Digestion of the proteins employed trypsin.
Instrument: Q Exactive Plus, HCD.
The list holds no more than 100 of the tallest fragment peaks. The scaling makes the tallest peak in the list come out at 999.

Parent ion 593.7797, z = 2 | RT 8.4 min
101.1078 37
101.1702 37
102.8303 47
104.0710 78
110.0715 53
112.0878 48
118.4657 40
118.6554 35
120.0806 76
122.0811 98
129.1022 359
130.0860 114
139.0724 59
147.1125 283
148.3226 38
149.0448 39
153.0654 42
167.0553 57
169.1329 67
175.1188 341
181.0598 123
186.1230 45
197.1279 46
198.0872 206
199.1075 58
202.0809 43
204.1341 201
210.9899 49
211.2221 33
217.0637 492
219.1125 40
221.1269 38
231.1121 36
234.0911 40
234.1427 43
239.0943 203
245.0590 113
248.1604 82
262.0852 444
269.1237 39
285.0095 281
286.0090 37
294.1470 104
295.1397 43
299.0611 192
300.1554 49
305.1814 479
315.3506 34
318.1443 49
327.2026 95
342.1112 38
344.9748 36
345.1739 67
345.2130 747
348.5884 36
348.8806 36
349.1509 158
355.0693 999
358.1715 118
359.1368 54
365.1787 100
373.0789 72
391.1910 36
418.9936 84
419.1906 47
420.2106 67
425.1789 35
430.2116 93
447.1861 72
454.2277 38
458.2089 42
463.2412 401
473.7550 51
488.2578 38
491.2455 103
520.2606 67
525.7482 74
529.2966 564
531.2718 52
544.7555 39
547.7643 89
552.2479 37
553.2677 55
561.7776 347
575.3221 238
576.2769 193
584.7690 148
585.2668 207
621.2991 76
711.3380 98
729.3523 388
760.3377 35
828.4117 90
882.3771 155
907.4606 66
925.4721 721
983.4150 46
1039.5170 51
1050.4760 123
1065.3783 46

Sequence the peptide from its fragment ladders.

From precursor m/z 593.7797 and charge 2+, the neutral mass comes to 1185.545 Da.

Starting from water plus a proton (19.018), the y series reads from the C-terminus:
y1 147.1125: +128.0947 = K
y2 204.1341: +57.0216 = G
y3 305.1814: +101.0473 = T
y4 420.2106: +115.0292 = D
y5 491.2455: +71.0349 = A
y7 729.3523: +238.1068 = a gap, perhaps H + T
y8 828.4117: +99.0594 = V
y9 925.4721: +97.0604 = P
y10 1039.5170: +114.0449 = N
MH+ - last y ion: 147.04 = M(+15.99)

The b series goes from the N-terminus, and its starting value is a proton (1.007):
b2 262.0852: +261.0779 = a gap, perhaps C(+57.02) + T, or M(+15.99) + N
b3 359.1368: +97.0516 = P
b4 458.2089: +99.0721 = V
b? 882.3771: +424.1682 = an unresolved gap
b? 983.4150: +101.0379 = T
Subtract the last b ion from the whole peptide (MH+, less water): 185.13 = a gap, perhaps G + K

Combined: M[+15.9949]NPV(238.1068 Da)ADTGK. These steps give only the mass of each gap.

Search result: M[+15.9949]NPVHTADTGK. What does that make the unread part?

238.1068 = HT (calculated 238.107)
Its calculated mass is 1185.545 Da, and the precursor gives 1185.545.

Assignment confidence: firm
Assignments: y1 147.1125, y2 204.1341, y3 305.1814, y4 420.2106, y5 491.2455, y7 729.3523, y7^2+ 365.1787, y8 828.4117, y9 925.4721, y9^2+ 463.2412, y10 1039.5170, y10^2+ 520.2606, b2 262.0852, b3 359.1368, b4 458.2089, b8 882.3771, b9 983.4150, y1-18 129.1022, y1-17 130.0860, y2-18 186.1230, y7-18 711.3380, y9-18 907.4606, b2-64 198.0872, b2-17 245.0590, b3-64 295.1397, b3-17 342.1112, a2 234.0911, a4 430.2116, parent-64^2+ 561.7776, parent-18^2+ 584.7690, parent-17^2+ 585.2668, internal HTAD 425.1789, internal PVHTAD 621.2991, imm. K 101.1078, imm. H 110.0715